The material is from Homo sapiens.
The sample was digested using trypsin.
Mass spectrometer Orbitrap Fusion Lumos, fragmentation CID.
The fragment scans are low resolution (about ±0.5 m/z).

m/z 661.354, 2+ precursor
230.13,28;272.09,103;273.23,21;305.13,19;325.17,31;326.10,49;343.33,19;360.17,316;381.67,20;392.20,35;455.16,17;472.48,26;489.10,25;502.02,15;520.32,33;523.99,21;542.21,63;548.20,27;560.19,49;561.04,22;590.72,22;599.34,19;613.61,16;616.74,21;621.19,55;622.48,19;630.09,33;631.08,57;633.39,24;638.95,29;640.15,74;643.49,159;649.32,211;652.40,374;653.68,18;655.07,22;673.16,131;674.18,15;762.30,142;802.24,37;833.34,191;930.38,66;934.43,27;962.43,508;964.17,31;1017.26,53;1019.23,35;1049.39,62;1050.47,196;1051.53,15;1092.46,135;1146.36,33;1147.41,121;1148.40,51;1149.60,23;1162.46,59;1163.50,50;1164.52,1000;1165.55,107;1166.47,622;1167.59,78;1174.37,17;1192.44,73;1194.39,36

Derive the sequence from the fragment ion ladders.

Precursor at m/z 661.354 and 2+, hence neutral mass 1320.693 Da.

The y series is read from the C-terminus and starts from water plus a proton (19.018):
y 360.17: +341.15 = unidentified residues
y 489.10: +128.93 = E
y 560.19: +71.09 = A
y 673.16: +112.97 = L/I
y 802.24: +129.08 = E
y 930.38: +128.14 = Q
Difference between MH+ and the last y ion: 391.32 = S with the terminal +304.21

b ions: N-terminus first, starting mass one proton (1.007):
b1 392.20: +391.19 = S with the terminal +304.21
b2 520.32: +128.12 = Q
b3 649.32: +129.00 = E
b4 762.30: +112.98 = L/I
b5 833.34: +71.04 = A
b6 962.43: +129.09 = E
b8 1147.41: +184.98 = tentatively A + N, or G + Q, order unknown
The whole peptide (MH+ - H2O) lies 156.28 above the last b ion, matching R

That gives (tmtpro)-SQELAE{184.98}R; these steps do not settle the rest. L = Leu or Ile.

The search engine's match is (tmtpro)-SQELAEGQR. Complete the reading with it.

- GQ: calculated 185.080, observed 184.98
The whole peptide comes to 1320.696 Da, against 1320.693 measured.

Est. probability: 99%
Peak annotations: y5-H2O²⁺ or y5-NH3²⁺ at 272.09, y3 at 360.17, b1 at 392.20, y4 at 489.10, b2 at 520.32, y5-H2O at 542.21, y5 at 560.19, y5 13C at 561.04, a3 at 621.19, b3 at 649.32, precursor-H2O²⁺ at 652.40, y6 at 673.16, y6 13C at 674.18, b4 at 762.30, y7 at 802.24, b5 at 833.34, y8 at 930.38, a6 at 934.43, b6 at 962.43, b8 at 1147.41, b8 13C at 1148.40